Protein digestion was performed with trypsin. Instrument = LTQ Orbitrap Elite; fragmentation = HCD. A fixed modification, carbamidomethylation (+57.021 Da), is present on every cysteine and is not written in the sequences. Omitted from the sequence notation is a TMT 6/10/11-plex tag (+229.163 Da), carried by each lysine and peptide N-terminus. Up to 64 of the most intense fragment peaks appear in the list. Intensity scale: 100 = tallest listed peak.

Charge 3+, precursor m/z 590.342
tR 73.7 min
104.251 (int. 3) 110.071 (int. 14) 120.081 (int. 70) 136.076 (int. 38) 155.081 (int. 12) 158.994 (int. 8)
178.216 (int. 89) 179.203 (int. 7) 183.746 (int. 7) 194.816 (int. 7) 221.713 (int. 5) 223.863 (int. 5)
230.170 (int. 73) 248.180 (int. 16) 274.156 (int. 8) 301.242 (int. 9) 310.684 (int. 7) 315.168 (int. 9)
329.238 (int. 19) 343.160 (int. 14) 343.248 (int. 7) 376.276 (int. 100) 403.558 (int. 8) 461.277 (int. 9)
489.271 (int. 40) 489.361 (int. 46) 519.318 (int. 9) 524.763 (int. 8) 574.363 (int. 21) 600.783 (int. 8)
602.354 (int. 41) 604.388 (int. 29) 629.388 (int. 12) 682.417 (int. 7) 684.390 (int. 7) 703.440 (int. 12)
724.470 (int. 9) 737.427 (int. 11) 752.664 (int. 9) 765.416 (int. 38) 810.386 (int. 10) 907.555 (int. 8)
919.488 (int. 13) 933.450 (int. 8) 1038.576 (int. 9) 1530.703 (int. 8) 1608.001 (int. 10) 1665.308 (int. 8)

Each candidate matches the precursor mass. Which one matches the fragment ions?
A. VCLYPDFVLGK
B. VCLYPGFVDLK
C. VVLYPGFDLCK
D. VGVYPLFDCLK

The answer is VCLYPGFVDLK, option B. Ion types: b and y; matched: 6 for A, 9 for B, 2 for C and 3 for D.

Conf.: confident, 99%
Ion assignments: 376.276 -> y1, 489.361 -> y2, 604.388 -> y3, 907.555 -> y6, 329.238 -> b1, 489.271 -> b2, 602.354 -> b3, 765.416 -> b4, 919.488 -> b6, 301.242 -> a1, 461.277 -> a2, 574.363 -> a3, 737.427 -> a4, 155.081 -> internal PG, 120.081 -> imm(F), 136.076 -> imm(Y), 230.170 -> tag ion